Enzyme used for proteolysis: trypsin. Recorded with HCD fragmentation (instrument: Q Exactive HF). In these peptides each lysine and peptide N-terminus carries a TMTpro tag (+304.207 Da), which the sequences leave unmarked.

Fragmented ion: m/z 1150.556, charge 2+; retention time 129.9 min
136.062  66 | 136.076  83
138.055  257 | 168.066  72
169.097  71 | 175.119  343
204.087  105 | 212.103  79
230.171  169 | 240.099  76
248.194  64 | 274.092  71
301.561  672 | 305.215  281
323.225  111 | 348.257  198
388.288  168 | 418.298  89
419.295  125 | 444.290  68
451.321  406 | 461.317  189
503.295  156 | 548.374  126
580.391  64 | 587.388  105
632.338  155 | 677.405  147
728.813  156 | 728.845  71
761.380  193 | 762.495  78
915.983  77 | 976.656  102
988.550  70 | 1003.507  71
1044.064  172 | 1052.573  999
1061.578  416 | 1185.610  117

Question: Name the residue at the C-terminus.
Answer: The residue is arginine (R).

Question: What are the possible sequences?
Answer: RFS[Phospho]IES[Phospho]LLEEETQVR, probability 0.99

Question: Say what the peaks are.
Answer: y1 (175.119) | cleaved tag (305.215) | y6 (761.380) | b1 (461.317) | y4 (503.295) | y5 (632.338) | b3-H3PO4 (677.405) | y10-H3PO4 (1185.610) | y8 (1003.507) | a2 (580.391)